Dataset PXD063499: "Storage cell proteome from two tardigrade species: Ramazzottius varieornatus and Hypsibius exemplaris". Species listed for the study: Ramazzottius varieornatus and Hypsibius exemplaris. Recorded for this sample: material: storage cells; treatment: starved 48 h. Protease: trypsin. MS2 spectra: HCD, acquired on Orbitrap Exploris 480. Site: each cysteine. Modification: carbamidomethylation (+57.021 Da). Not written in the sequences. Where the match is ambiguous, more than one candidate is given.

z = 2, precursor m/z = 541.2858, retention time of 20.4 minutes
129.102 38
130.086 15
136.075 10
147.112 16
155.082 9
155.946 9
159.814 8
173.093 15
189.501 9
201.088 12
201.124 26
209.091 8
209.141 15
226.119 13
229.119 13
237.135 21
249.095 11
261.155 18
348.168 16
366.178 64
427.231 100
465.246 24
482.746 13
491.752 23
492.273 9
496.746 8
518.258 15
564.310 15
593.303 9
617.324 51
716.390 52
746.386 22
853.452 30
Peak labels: 129.102 (y1-H2O); 130.086 (y1-NH3); 147.112 (y1); 201.124 (a2); 209.141 (int HV-CO); 229.119 (b2); 237.135 (int HV); 261.155 (y2); 348.168 (b3-H2O); 366.178 (b3); 427.231 (y7^2+); 465.246 (b4); 482.746 (y8-H2O^2+); 491.752 (y8^2+); 518.258 (y4); 564.310 (b5); 617.324 (y5); 716.390 (y6); 853.452 (y7)
ID: VEHVVEQNK
Reliability: 99%
Mods: none; Calculated monoisotopic mass: 1080.5564 Da; Explained intensity: 79%; Cleavages seen: 7 of 8; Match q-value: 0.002; Source protein: 4-hydroxyphenylpyruvate dioxygenase (RvY_09880-1, A0A1D1VAW0); Location: 58-66; Peptide ends: one end was not made by the enzyme; Residues the ladder does not order: E6-Q7